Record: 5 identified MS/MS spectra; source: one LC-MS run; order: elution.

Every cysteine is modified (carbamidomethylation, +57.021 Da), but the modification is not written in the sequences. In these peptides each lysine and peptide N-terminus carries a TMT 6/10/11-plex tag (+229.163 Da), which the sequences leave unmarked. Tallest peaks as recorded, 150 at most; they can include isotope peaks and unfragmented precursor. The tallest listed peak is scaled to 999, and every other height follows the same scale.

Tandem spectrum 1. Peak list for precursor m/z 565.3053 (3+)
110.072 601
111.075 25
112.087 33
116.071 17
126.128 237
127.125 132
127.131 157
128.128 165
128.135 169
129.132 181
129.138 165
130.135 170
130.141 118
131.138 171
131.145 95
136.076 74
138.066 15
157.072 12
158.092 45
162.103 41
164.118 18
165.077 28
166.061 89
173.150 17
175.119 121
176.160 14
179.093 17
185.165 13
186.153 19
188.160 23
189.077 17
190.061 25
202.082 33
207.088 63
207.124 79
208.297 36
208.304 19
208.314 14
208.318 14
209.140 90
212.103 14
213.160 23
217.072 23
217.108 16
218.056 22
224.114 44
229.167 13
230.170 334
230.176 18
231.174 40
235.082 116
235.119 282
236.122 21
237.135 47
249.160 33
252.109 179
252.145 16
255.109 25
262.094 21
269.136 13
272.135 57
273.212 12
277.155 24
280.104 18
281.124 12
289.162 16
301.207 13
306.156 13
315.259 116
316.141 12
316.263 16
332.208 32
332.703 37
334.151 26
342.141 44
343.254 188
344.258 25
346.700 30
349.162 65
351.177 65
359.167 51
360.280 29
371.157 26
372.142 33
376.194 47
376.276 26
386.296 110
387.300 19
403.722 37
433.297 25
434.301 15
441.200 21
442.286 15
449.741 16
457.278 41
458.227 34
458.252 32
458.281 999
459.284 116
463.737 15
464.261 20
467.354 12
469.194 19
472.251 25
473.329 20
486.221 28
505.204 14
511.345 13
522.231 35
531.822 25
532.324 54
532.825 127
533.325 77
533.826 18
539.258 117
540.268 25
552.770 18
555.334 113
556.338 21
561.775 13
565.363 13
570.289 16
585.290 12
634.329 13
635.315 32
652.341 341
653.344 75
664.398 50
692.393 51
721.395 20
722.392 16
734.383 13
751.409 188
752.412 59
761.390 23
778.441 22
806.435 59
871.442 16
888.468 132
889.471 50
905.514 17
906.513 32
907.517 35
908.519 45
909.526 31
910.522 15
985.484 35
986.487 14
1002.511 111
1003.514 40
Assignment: LDPHNHVLYSNR
Reliability: 99%
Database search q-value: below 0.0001
Measured neutral mass: 1692.894 Da
Fragment matches: 458.281 b2+, 110.072 immonium H, 652.341 y5+, 230.170 cleaved tag, 235.119 int. PH, 126.128 reporter, 343.254 b1+, 751.409 y6+, 129.132 reporter, 252.109 int. HN, 131.138 reporter, 130.135 reporter, 128.135 reporter, 128.128 reporter, 129.138 reporter, 127.131 reporter, 888.468 y7+, 127.125 reporter, 175.119 y1+, 130.141 reporter, 539.258 y4+, 315.259 a1+, 459.284 b2+ iso1, 555.334 b3+, 1002.511 y8+, 131.145 reporter, 209.140 int. HV-CO, 207.124 int. PH-CO, 653.344 y5+ iso1, 136.076 immonium Y, 349.162 int. PHN, 351.177 int. NHV, 806.435 b5+, 752.412 y6+ iso1, 272.135 y2-NH3+, 692.393 b4+, 359.167 y3-NH3+, 664.398 a4+, 889.471 y7+ iso1, 376.194 y3+, 237.135 int. HV, 158.092 y1-NH3+, 224.114 int. HN-CO, 1003.514 y8+ iso1, 231.174 cleaved tag iso1, 403.722 b5++, 522.231 y4-NH3+, 985.484 y8-NH3+, 112.087 immonium R-NH3, 249.160 int. LY-CO, 202.082 int. SN, 635.315 y5-NH3+, 346.700 b4++, 486.221 int. PHNH, 344.258 b1+ iso1, 111.075 immonium H iso1, 472.251 b6++, 277.155 int. LY, 213.160 int. VL, 778.441 a5+, 556.338 b3+ iso1, 236.122 int. PH iso1, 464.261 int. NHVL, 316.263 a1+ iso1, 570.289 y9++, 871.442 y7-NH3+, 289.162 y2+, 463.737 b6-NH3++, 986.487 y8-NH3+ iso1, 561.775 y9-NH3++, 734.383 y6-NH3+, 185.165 int. VL-CO, 634.329 y5-H2O+, 585.290 int. PHNHV

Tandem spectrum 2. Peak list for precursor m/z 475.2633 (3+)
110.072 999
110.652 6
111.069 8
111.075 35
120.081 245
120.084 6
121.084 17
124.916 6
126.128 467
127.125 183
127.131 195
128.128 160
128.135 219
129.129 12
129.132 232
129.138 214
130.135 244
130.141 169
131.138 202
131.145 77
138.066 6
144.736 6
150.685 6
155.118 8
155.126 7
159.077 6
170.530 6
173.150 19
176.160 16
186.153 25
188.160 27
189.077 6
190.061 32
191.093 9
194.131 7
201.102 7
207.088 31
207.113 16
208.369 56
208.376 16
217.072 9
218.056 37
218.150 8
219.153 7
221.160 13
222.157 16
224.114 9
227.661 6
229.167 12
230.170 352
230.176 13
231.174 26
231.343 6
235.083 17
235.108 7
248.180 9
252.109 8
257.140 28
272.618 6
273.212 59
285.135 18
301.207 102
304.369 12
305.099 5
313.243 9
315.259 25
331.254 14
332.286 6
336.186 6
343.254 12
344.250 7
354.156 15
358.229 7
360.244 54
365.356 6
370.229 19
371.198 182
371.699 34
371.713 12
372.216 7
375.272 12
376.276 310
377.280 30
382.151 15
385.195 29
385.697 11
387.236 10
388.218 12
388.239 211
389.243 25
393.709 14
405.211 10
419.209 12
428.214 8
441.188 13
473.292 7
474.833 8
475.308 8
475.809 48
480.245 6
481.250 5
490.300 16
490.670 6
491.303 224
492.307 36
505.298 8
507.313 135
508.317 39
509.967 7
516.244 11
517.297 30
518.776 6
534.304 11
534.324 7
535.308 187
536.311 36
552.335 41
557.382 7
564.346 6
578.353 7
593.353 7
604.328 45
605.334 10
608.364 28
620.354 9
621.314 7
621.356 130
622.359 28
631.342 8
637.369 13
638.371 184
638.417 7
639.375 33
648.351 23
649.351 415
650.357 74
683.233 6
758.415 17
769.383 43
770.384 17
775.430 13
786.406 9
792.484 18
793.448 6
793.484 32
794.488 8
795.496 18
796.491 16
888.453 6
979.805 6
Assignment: ASFNHFDK
Reliability: 99%
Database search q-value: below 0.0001
Measured neutral mass: 1422.768 Da
Fragment matches: 110.072 immonium H, 126.128 reporter, 649.351 b4+, 230.170 cleaved tag, 376.276 y1+, 120.081 immonium F, 130.135 reporter, 129.132 reporter, 491.303 y2+, 128.135 reporter, 129.138 reporter, 388.239 b2+, 131.138 reporter, 127.131 reporter, 535.308 b3+, 638.371 y3+, 127.125 reporter, 130.141 reporter, 128.128 reporter, 507.313 a3+, 621.356 a4+, 301.207 b1+, 131.145 reporter, 650.357 b4+ iso1, 273.212 a1+, 360.244 a2+, 769.383 b5-NH3+, 508.317 a3+ iso1, 536.311 b3+ iso1, 492.307 y2+ iso1, 111.075 immonium H iso1, 639.375 y3+ iso1, 517.297 b3-H2O+, 377.280 y1+ iso1, 385.195 b5-NH3++, 622.359 a4+ iso1, 257.140 int. HF-CO, 231.174 cleaved tag iso1, 389.243 b2+ iso1, 370.229 b2-H2O+, 285.135 int. HF, 758.415 a5+, 770.384 b5-NH3+ iso1, 121.084 immonium F iso1, 207.113 int. SF-CO, 393.709 b5++, 775.430 y4+, 388.218 y4++, 129.129 reporter, 385.697 b5-NH3++ iso1, 516.244 b7-NH3++, 224.114 int. NH-CO, 786.406 b5+, 252.109 int. NH, 631.342 b4-H2O+, 473.292 y2-H2O+, 235.108 int. SF, 518.776 y6++

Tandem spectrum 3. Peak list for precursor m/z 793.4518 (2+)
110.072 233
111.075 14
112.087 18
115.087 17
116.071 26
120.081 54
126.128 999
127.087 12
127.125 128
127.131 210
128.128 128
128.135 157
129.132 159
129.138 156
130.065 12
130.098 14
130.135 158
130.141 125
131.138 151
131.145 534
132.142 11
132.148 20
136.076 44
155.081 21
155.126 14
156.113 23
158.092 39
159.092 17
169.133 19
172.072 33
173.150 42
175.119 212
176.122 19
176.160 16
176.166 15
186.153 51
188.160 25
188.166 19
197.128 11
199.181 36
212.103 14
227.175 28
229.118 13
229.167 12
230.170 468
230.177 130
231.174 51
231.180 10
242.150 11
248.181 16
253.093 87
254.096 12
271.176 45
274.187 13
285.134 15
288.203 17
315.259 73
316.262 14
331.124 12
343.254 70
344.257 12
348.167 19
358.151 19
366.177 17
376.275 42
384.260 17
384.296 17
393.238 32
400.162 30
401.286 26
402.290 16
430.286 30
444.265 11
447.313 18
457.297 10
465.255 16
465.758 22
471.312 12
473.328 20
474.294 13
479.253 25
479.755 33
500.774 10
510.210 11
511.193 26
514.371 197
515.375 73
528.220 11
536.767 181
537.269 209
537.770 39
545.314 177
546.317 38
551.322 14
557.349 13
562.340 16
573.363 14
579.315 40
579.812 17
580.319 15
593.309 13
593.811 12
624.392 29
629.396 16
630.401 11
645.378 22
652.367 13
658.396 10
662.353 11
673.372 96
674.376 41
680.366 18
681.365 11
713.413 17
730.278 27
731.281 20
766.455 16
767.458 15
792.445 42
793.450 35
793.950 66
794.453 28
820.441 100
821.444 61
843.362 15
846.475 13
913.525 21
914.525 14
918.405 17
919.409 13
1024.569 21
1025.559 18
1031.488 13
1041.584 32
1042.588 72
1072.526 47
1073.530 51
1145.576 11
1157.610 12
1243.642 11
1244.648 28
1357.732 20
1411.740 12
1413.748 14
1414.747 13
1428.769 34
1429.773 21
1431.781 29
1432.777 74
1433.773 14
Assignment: LSDQFHDILIR
Reliability: 99%
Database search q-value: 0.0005
Measured neutral mass: 1584.889 Da
Fragment matches: 126.128 reporter, 131.145 reporter, 230.170 cleaved tag, 110.072 immonium H, 175.119 y1+, 127.131 reporter, 537.269 b7++ iso1, 514.371 y4+, 536.767 b7++, 545.314 b3+, 129.132 reporter, 130.135 reporter, 128.135 reporter, 129.138 reporter, 131.138 reporter, 127.125 reporter, 128.128 reporter, 130.141 reporter, 820.441 b5+, 673.372 b4+, 253.093 int. HD, 315.259 a1+, 515.375 y4+ iso1, 343.254 b1+, 793.950 precursor++ iso1, 821.444 b5+ iso1, 120.081 immonium F, 231.174 cleaved tag iso1, 1073.530 b7+ iso1, 1072.526 b7+, 271.176 y2-NH3+, 792.445 a5+, 674.376 b4+ iso1, 158.092 y1-NH3+, 537.770 b7++ iso2, 546.317 b3+ iso1, 199.181 int. IL-CO, 793.450 precursor++, 1041.584 y8+, 430.286 b2+, 400.162 int. FHD, 794.453 precursor++ iso2, 227.175 int. IL, 401.286 y3+, 479.253 b6++, 645.378 a4+, 913.525 y7+, 132.148 reporter iso1, 176.122 y1+ iso1, 112.087 immonium R-NH3, 288.203 y2+, 366.177 int. HDI, 384.260 y3-NH3+, 629.396 y5+, 766.455 y6+, 402.290 y3+ iso1, 285.134 int. FH, 767.458 y6+ iso1, 316.262 a1+ iso1, 914.525 y7+ iso1, 111.075 immonium H iso1, 593.309 b8++, 229.118 int. DI, 254.096 int. HD iso1, 331.124 int. SDQ, 593.811 b8++ iso1, 344.257 b1+ iso1, 132.142 reporter iso1, 528.220 int. DQFH, 1243.642 y10+, 630.401 y5+ iso1

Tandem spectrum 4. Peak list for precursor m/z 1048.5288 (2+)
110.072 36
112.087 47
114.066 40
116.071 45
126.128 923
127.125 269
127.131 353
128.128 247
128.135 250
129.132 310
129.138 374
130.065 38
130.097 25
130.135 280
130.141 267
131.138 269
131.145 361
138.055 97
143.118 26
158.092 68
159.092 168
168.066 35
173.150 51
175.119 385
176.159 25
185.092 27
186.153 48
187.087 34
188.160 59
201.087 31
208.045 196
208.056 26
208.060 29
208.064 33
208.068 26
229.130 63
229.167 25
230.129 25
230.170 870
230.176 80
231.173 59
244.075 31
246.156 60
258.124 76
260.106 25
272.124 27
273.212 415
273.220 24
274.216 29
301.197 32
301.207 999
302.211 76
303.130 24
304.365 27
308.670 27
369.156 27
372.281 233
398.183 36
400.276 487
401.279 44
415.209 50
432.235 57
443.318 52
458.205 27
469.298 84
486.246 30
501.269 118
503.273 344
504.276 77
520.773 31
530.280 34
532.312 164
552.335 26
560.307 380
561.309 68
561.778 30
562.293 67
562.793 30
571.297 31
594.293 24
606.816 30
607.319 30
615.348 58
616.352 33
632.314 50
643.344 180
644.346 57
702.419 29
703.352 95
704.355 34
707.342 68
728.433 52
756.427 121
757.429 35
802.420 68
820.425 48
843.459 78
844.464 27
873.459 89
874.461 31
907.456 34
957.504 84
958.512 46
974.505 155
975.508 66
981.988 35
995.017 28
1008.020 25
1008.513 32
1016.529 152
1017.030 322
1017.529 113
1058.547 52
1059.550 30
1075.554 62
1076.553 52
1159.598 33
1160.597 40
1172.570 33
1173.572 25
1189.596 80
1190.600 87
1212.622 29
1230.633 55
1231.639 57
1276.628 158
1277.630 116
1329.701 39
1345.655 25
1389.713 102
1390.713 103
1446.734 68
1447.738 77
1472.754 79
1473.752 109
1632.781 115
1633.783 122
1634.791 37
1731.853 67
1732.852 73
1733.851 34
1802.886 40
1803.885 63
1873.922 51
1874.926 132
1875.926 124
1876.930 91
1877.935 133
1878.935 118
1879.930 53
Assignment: AVCM[Oxidation]LSNTTAVAEAWAR
Reliability: 99%
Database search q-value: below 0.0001
Measured neutral mass: 2095.043 Da
Fragment matches: 301.207 b1+, 126.128 reporter, 230.170 cleaved tag, 400.276 b2+, 273.212 a1+, 175.119 y1+, 560.307 b3+, 129.138 reporter, 131.145 reporter, 127.131 reporter, 503.273 y4+, 1017.030 precursor-CH4SO++ iso1, 129.132 reporter, 130.135 reporter, 131.138 reporter, 127.125 reporter, 130.141 reporter, 128.135 reporter, 128.128 reporter, 372.281 a2+, 643.344 b4-CH4SO+, 159.092 immonium W, 532.312 a3+, 1276.628 y12+, 974.505 y9+, 1016.529 precursor-CH4SO++, 1633.783 y15-CH4SO+ iso1, 756.427 b5-CH4SO+, 1277.630 y12+ iso1, 1632.781 y15-CH4SO+, 1017.529 precursor-CH4SO++ iso2, 1473.752 y14-CH4SO+ iso1, 1390.713 y13+ iso1, 1389.713 y13+, 703.352 y6+, 873.459 y8+, 1190.600 y11+ iso1, 957.504 b7-CH4SO+, 1189.596 y11+, 1472.754 y14-CH4SO+, 843.459 b6-CH4SO+, 504.276 y4+ iso1, 1447.738 b12-H2O+ iso1, 258.124 int. AW, 302.211 b1+ iso1, 1732.852 y16-CH4SO+ iso1, 158.092 y1-NH3+, 561.309 b3+ iso1, 707.342 b4+, 802.420 y7+, 1446.734 b12-H2O+, 1731.853 y16-CH4SO+, 975.508 y9+ iso1, 229.130 y2-NH3+, 1075.554 y10+, 246.156 y2+, 231.173 cleaved tag iso1, 1231.639 b10-CH4SO+ iso1, 644.346 b4-CH4SO+ iso1, 432.235 y3+, 1230.633 b10-CH4SO+, 1076.553 y10+ iso1, 1058.547 b8-CH4SO+, 632.314 y5+, 415.209 y3-NH3+, 820.425 b5+, 112.087 immonium R-NH3, 958.512 b7-CH4SO+ iso1, 401.279 b2+ iso1, 1160.597 b9-CH4SO+ iso1, 1329.701 b11-CH4SO+, 1634.791 y15-CH4SO+ iso2, 757.429 b5-CH4SO+ iso1, 1733.851 y16-CH4SO+ iso2, 704.355 y6+ iso1, 907.456 b6+, 1159.598 b9-CH4SO+, 1172.570 y11-NH3+, 201.087 int. AE, 874.461 y8+ iso1, 1059.550 b8-CH4SO+ iso1, 486.246 y4-NH3+, 274.216 a1+ iso1, 458.205 int. AEAW, 272.124 int. AEA, 844.464 b6-CH4SO+ iso1, 230.129 int. AW-CO, 1173.572 y11-NH3+ iso1, 260.106 int. VC, 303.130 int. SNT

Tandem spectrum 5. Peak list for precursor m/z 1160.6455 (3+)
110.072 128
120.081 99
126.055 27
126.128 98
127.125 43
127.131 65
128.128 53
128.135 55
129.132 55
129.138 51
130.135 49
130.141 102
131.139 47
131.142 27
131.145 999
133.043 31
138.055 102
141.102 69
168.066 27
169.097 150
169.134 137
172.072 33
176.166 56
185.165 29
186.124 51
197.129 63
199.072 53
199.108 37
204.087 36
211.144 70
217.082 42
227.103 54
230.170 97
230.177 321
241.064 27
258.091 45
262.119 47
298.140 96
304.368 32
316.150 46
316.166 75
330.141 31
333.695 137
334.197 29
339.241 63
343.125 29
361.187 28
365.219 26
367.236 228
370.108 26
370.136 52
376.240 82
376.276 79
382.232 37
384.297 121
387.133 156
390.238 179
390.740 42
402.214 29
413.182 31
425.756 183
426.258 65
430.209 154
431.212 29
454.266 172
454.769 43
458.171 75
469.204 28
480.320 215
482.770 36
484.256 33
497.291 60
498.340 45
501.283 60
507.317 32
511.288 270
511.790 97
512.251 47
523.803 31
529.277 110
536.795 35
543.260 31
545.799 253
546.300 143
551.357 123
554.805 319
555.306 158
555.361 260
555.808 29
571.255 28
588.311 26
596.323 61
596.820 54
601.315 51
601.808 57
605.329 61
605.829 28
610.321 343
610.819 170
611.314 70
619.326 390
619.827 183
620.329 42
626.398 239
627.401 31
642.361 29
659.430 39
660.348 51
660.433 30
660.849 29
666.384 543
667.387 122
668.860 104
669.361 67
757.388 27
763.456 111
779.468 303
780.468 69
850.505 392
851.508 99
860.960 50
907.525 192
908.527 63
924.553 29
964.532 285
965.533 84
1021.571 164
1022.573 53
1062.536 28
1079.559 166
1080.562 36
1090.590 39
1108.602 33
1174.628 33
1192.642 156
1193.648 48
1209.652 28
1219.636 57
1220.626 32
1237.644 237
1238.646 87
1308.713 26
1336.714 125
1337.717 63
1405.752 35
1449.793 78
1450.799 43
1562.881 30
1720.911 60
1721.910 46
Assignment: HIADLAGNPDLILPVPAFNVINGGSHAGNK
Reliability: 90%
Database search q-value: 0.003
Measured neutral mass: 3478.915 Da
Fragment matches: 131.145 reporter, 666.384 b4+, 850.505 b6+, 779.468 b5+, 511.288 b8++, 367.236 b1+, 480.320 b2+, 907.525 b7+, 425.756 b6++, 390.238 b5++, 454.266 b7++, 1021.571 b8+, 430.209 int. PAFN, 333.695 b4++, 110.072 immonium H, 551.357 b3+, 667.387 b4+ iso1, 130.141 reporter, 120.081 immonium F, 851.508 b6+ iso1, 126.128 reporter, 230.170 cleaved tag, 511.790 b8++ iso1, 376.276 y1+, 316.166 int. PAF, 780.468 b5+ iso1, 127.131 reporter, 426.258 b6++ iso1, 908.527 b7+ iso1, 339.241 a1+, 129.132 reporter, 128.135 reporter, 128.128 reporter, 1022.573 b8+ iso1, 129.138 reporter, 130.135 reporter, 131.139 reporter, 127.125 reporter, 454.769 b7++ iso1, 390.740 b5++ iso1, 431.212 int. PAFN iso1, 642.361 int. PAFNVI, 334.197 b4++ iso1, 361.187 int. FNV, 131.142 reporter, 365.219 int. PVPA

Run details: Sample origin: Homo sapiens. The sample: run type: fraction series; material: cells; fraction: 7. The digesting enzyme was trypsin. How were the spectra acquired? On Q Exactive HF, using HCD.